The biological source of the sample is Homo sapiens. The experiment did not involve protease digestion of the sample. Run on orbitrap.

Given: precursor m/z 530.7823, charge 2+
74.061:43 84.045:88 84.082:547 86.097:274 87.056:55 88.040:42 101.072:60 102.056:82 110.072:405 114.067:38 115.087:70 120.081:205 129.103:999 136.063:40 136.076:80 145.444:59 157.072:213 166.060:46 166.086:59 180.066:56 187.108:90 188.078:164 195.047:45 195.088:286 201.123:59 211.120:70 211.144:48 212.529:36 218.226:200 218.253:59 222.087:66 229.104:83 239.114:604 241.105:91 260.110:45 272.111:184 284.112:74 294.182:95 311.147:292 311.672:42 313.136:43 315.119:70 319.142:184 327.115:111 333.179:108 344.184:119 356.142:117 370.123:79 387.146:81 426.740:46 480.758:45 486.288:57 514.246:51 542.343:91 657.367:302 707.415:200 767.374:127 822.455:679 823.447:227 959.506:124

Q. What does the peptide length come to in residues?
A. Number of residues: 9.

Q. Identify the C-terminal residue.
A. F, that is, phenylalanine.

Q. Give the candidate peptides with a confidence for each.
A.
- THDSRAVKF (confidence 99%)

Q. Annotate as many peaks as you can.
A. y1 at 166.09, y2 at 294.18, y6 at 707.42, y7 at 822.46, y8 at 959.51, b2 at 239.11, b7 at 767.37, a1 at 74.06, a2 at 211.12, immonium K-17 at 84.08, immonium D at 88.04, immonium H at 110.07, immonium F at 120.08

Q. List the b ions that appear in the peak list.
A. b2 and b7.